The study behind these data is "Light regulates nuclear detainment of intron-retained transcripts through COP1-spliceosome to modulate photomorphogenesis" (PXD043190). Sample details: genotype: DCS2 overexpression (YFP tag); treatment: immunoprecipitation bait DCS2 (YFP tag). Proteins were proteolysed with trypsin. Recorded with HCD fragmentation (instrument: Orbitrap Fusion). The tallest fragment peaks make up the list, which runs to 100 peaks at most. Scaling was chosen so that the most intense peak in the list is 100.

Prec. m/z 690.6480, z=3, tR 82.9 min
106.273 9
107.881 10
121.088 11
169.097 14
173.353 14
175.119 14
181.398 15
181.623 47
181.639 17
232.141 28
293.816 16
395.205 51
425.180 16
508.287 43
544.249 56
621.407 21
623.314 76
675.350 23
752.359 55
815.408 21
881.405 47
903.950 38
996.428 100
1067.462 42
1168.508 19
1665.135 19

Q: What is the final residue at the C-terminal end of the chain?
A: Arginine, i.e. R.

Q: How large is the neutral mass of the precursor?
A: 2068.922 Da, calculated as (m/z − 1.00728) × 3.

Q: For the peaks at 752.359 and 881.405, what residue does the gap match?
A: Observed difference: 129.046. Matching residue: glutamate (E). Residue mass: 129.043.

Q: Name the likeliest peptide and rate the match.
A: ASPALM(ox)DLSTADEEDLYGR (very strong, 99%)

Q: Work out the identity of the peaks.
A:
175.119: y1
232.141: y2
395.205: y3
508.287: y4
623.314: y5
752.359: y6
881.405: y7
996.428: y8
1067.462: y9
1168.508: y10
815.408: b8
169.097: PA internal

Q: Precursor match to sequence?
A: Calculated m/z: 690.6492; error: -1.8 ppm.

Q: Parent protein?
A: 26S proteasome regulatory subunit 6B homolog (RPT3, Q9SEI4), residues 15 to 33 (not unique: other genes encoding it, 1).

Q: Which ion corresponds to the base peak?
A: Ion y8 is the peak at m/z 996.428: the last 8 residues (DEEDLYGR), charge 1+.